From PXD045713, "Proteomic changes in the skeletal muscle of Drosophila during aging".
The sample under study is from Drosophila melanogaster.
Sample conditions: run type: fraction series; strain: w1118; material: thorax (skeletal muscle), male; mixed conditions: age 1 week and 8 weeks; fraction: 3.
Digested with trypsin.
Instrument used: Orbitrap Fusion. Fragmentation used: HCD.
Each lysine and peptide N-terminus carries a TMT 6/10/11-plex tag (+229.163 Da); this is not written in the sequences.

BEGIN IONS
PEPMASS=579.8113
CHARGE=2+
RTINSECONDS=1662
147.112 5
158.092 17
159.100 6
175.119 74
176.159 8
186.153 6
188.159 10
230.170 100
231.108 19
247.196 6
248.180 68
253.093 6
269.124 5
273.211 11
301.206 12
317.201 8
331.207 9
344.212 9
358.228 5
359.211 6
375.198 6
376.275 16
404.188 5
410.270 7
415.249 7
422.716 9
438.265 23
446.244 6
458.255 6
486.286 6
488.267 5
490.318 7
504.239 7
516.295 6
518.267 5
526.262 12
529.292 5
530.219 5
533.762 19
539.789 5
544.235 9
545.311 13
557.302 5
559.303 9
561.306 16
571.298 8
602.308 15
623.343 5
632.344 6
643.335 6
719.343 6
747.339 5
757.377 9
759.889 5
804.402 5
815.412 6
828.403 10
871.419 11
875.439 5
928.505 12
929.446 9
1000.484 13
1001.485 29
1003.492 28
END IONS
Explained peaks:
ion	m/z
y1 +R	175.119
y8	815.412
b1 +N	344.212
b2 +N	458.255
b3 +A	529.292
b5 +GG	643.335
b6 +N	757.377
b7 +N	871.419
y1-NH3	158.092
p-NH3++	571.298
cleaved tag	230.170
First choice: NNAGGNNLR
P(correct): 99%
Alternative assignments: nothing close
Modifications: only the fixed ones
Elemental formula: C43[13C]4H80N17[15N]O16
Calculated mass: 1157.6104 Da
Backbone bonds with an ion: 7 of 8
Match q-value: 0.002
From protein: AT27578p (rin, Q9VFT4)
Observed mass: 1157.608 Da
Order not fixed by the main ion series: none